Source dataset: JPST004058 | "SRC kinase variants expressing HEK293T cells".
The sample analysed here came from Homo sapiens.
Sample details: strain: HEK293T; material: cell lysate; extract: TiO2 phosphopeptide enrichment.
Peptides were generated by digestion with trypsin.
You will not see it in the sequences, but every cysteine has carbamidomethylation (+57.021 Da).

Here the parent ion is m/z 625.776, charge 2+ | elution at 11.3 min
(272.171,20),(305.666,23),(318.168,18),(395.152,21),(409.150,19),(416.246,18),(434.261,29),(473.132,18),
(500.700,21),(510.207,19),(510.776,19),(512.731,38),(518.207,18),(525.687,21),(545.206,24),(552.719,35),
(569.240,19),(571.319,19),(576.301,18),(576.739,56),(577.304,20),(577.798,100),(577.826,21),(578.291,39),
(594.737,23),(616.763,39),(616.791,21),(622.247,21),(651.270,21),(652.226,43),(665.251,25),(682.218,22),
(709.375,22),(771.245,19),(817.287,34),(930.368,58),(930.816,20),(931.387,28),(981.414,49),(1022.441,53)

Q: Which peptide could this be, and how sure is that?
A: PMY[Phospho]AHHISSK, 0.98

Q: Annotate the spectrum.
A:
| m/z | ion |
|---|---|
| 409.150 | b6++ |
| 416.246 | y4-H2O |
| 434.261 | y4 |
| 552.719 | b9++ |
| 571.319 | y5 |
| 616.763 | precursor-H2O++ |
| 817.287 | b6 |
| 930.368 | b7 |
| 1022.441 | y8 |

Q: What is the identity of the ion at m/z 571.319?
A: The ion y5 gives the peak at m/z 571.319; it corresponds to the last 5 residues (HISSK), charge 1+.

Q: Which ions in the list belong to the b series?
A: b6, b7 and b9.